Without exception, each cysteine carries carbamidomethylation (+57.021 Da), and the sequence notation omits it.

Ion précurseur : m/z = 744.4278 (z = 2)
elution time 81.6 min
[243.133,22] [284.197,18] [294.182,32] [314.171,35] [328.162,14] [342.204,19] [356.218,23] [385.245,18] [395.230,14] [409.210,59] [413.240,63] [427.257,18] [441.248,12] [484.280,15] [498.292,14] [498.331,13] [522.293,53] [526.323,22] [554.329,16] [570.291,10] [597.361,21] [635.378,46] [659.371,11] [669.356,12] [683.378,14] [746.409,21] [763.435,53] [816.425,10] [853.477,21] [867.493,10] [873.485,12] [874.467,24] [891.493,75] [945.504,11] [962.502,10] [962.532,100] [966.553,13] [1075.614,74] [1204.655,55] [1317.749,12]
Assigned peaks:
- 294.182: y2+ +FK
- 409.210: y3+ +D
- 522.293: y4+ +I
- 635.378: y5+ +I
- 763.435: y6+ +Q
- 891.493: y7+ +Q
- 962.532: y8+ +A
- 1075.614: y9+ +L
- 1204.655: y10+ +E
- 1317.749: y11+ +I
- 659.371: y11++
- 284.197: b3+ +VAI
- 413.240: b4+ +E
- 526.323: b5+ +L
- 597.361: b6+ +A
- 853.477: b8+ +QQ
- 966.553: b9+ +I
- 746.409: y6-NH3+
- 873.485: y7-H2O+
- 874.467: y7-NH3+
- 945.504: y8-NH3+
- 395.230: b4-H2O+
- 385.245: a4+
- 498.331: a5+
- 243.133: internal-IE
- 314.171: internal-AIE
- 328.162: internal-AQQ
- 342.204: internal-IID
- 356.218: internal-IEL
- 427.257: internal-AIEL
- 441.248: internal-LAQQ
Proposed peptide: VAIELAQQIIDFK - 0.99
Modified residues: none; Matched intensity: 90%; Cleavages seen: 10 of 12; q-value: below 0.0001; Precursor neutral mass: 1486.841 Da; Order not fixed by the main ion series: V1-A2, F12-K13

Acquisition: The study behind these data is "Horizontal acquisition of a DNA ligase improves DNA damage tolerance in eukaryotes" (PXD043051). This one is from Adineta vaga. Experimental condition: material: whole animal soluble protein extract. The enzyme used for digestion was trypsin. Instrument: timsTOF Pro.